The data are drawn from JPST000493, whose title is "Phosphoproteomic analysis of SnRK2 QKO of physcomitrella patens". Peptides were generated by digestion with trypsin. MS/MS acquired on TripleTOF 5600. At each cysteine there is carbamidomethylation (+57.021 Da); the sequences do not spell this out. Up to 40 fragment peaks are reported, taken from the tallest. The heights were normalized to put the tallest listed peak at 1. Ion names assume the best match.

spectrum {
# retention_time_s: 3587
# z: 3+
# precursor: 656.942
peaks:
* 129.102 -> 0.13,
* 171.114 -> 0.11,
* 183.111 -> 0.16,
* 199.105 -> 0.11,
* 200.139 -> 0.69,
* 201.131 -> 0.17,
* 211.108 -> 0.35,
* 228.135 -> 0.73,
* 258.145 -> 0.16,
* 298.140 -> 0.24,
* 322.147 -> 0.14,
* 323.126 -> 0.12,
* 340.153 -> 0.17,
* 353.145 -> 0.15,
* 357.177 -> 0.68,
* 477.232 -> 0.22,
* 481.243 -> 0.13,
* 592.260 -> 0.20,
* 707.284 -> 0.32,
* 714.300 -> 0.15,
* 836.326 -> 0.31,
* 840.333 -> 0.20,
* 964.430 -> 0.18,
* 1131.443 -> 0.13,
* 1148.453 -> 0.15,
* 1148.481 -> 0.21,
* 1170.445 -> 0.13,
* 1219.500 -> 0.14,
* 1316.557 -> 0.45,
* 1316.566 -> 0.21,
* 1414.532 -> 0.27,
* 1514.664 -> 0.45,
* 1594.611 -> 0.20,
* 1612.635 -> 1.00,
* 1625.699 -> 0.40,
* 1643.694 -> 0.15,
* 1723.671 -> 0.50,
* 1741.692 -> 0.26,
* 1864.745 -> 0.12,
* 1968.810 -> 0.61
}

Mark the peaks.
129.102 (y1-H2O) | 200.139 (a2) | 211.108 (b2-NH3) | 228.135 (b2) | 258.145 (y2-H2O) | 340.153 (b3-NH3) | 357.177 (b3) | 477.232 (y4) | 592.260 (y5) | 707.284 (y6) | 836.326 (y7) | 964.430 (y8) | 1148.481 (y10-H3PO4) | 1219.500 (y11-H3PO4) | 1316.557 (y12-H3PO4) | 1414.532 (y12) | 1514.664 (y14-H3PO4) | 1594.611 (y14-H2O) | 1612.635 (y14) | 1643.694 (y15-H3PO4) | 1723.671 (y15-H2O) | 1741.692 (y15) | 1968.810 (precursor)

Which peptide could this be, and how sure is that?
NLEPTPAS[Phospho]DKEDDSNEK, fairly confident, 95%

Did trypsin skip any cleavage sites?
1 altogether: after K10.